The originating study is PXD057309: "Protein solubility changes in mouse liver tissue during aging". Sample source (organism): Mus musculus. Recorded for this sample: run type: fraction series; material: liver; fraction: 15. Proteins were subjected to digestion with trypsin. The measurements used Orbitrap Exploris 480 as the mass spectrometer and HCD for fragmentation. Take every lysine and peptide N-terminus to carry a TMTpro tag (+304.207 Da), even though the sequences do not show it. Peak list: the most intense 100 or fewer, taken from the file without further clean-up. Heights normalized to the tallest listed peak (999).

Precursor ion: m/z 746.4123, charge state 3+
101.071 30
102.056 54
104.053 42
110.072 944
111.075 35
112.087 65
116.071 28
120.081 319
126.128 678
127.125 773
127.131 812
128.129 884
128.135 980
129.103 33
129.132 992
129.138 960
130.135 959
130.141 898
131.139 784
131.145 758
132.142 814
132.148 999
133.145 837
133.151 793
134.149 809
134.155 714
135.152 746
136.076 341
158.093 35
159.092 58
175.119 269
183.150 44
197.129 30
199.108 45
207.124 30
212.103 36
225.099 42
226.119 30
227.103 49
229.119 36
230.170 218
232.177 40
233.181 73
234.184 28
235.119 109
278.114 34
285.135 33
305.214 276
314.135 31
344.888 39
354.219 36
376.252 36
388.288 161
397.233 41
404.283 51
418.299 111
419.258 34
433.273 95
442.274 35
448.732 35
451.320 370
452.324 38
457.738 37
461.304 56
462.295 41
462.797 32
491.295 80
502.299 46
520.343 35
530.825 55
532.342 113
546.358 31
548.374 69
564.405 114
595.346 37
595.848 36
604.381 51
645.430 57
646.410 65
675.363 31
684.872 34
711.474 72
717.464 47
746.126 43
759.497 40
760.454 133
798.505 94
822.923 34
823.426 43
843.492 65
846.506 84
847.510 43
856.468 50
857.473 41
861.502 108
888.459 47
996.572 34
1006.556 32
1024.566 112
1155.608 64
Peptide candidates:
#1 QVLDTYMFHSFLK [good, 90%]
PTMs: only the fixed ones | Precursor mass error: -2.7 ppm | Matched intensity: 86% | Protein's organism: Mus musculus | Stretches of unproven order: F8-H9
Annotation: 101.071 (imm(Q)), 104.053 (imm(M)), 110.072 (imm(H)), 111.075 (imm(H) isotope), 120.081 (imm(F)), 126.128 (reporter), 127.125 (reporter), 127.131 (reporter), 128.129 (reporter), 128.135 (reporter), 129.132 (reporter), 129.138 (reporter), 130.135 (reporter), 130.141 (reporter), 131.139 (reporter), 131.145 (reporter), 132.142 (reporter), 132.148 (reporter), 133.145 (reporter), 133.151 (reporter), 134.149 (reporter), 134.155 (reporter), 135.152 (reporter), 136.076 (imm(Y)), 225.099 (internal HS), 229.119 (internal LD), 285.135 (internal FH), 305.214 (tag ion), 433.273 (b1), 451.320 (y1), 452.324 (y1 isotope), 532.342 (b2), 564.405 (y2), 645.430 (b3), 711.474 (y3), 760.454 (b4), 798.505 (y4), 843.492 (b5-18), 861.502 (b5), 996.572 (a6), 1006.556 (b6-18), 1024.566 (b6), 1155.608 (b7)